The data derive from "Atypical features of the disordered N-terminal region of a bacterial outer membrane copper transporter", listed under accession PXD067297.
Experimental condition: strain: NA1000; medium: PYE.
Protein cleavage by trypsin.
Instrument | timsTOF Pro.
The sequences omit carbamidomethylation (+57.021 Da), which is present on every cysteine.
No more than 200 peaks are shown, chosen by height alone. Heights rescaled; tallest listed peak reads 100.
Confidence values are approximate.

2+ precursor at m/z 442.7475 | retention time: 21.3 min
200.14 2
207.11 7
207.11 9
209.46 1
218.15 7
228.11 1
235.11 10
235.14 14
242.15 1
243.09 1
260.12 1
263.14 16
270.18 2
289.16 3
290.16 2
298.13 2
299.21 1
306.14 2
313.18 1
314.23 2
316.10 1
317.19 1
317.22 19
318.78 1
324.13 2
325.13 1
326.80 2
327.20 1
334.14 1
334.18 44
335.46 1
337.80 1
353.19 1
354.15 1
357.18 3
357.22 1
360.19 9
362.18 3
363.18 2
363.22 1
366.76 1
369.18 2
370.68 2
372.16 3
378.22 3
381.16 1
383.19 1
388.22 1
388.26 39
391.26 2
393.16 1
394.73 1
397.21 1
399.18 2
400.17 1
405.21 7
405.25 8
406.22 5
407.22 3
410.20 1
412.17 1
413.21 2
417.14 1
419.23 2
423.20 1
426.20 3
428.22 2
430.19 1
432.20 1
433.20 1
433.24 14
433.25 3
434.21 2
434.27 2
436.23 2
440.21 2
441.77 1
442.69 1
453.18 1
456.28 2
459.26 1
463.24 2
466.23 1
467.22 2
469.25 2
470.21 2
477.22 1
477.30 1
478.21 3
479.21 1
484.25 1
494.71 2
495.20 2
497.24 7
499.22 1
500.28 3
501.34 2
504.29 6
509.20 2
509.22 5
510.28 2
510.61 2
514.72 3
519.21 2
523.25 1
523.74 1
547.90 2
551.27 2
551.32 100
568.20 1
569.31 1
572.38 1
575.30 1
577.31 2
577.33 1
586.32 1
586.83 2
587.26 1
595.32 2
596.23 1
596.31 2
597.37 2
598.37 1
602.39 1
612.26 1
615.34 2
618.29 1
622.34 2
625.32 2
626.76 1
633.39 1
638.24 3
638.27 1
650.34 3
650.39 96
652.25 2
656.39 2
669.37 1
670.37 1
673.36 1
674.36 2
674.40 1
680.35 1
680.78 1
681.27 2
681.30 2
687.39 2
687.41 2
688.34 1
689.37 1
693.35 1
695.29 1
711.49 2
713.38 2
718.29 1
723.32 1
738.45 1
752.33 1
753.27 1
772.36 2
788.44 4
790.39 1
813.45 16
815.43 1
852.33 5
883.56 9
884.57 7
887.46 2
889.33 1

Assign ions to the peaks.
207.11 a2, 218.15 y2, 235.11 b2, 235.14 int. YV-CO, 242.15 int. AVA, 263.14 int. YV, 317.19 y6-NH3 2+, 317.22 y3, 334.18 b3, 388.26 y4, 405.21 int. YAVA, 426.20 int. YVY, 469.25 a4, 497.24 b4, 551.32 y5, 650.39 y6, 813.45 y7

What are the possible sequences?
1) AYVYAVAK | 0.99

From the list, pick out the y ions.
y2, y3, y4, y5, y6 and y7.

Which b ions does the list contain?
b2, b3 and b4.